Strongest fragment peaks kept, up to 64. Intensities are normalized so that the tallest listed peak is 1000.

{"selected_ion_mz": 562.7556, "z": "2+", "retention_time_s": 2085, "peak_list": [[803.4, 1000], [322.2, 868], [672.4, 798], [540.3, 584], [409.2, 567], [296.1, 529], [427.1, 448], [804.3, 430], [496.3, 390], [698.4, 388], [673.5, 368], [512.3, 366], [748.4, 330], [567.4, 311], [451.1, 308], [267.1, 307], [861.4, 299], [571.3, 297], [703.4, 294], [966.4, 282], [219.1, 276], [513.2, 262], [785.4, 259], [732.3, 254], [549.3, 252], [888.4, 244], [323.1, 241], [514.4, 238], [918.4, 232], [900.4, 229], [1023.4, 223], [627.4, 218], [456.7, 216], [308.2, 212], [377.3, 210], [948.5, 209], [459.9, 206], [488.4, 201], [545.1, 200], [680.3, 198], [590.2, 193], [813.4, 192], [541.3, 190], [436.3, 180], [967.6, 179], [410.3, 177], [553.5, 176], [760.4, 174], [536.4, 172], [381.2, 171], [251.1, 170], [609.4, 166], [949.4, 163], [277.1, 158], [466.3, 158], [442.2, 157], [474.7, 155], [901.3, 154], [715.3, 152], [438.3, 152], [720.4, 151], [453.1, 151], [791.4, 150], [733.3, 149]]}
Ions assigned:
y4+ 377.3
y6+ 571.3
y7+ 672.4
y8+ 803.4
y9+ 966.4
y10+ 1023.4
y10++ 512.3
b3+ 322.2
b4+ 453.1
b7+ 748.4
b8+ 861.4
b9+ 948.5
y8-H2O+ 785.4
y7+ iso1 673.5
y8+ iso1 804.3
y9+ iso1 967.6
Candidates, best first: {"TGYMTGHISAS": 0.99}
PTMs: none
Elemental formula: C47H73N13O17S
Mass error: -0.1 ppm
Explained intensity: 35%
Bond coverage: 8 of 10
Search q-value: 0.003
Neutral mass: 1123.497 Da
Termini: one end was not made by the enzyme

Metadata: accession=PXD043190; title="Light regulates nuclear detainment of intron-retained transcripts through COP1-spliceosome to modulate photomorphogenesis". The sample derives from Arabidopsis thaliana. Sample details: genotype: DCS6 overexpression (YFP tag); treatment: immunoprecipitation bait DCS6 (YFP tag). The proteins had been digested by trypsin. The measurements used Orbitrap Fusion as the mass spectrometer and HCD for fragmentation. Fragment tolerance: 0.5 m/z.